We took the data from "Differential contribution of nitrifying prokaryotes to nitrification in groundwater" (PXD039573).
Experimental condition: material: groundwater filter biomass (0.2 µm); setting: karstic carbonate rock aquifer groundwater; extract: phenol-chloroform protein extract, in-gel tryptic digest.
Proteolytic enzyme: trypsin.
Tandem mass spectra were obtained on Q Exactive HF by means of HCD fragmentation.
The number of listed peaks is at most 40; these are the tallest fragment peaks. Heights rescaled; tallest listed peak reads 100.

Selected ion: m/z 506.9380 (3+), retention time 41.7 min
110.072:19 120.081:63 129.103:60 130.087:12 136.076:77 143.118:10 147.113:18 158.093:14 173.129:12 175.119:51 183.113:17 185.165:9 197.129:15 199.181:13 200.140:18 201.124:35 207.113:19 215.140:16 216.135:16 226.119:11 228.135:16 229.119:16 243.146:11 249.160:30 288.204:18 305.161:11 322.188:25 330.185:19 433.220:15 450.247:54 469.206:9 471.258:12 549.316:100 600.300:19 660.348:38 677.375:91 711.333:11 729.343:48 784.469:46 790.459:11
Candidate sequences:
1) NKDLEEIQVQFR, probability 98%
PTMs: none | Theoretical neutral mass: 1517.7838 Da | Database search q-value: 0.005 | Cleavage: one end was not made by the enzyme | Stretches of unproven order: N1-K2, D3-L4
Explained peaks:
- 175.119: y1 +R
- 322.188: y2 +F
- 450.247: y3 +Q
- 549.316: y4 +V
- 677.375: y5 +Q
- 790.459: y6 +I
- 243.146: b2 +NK
- 471.258: b4 +DL
- 600.300: b5 +E
- 729.343: b6 +E
- 158.093: y1-NH3
- 305.161: y2-NH3
- 433.220: y3-NH3
- 660.348: y5-NH3
- 226.119: b2-NH3
- 711.333: b6-H2O
- 200.140: internal QV-CO
- 201.124: internal DL-CO
- 228.135: internal QV
- 229.119: internal DL
- 120.081: F immonium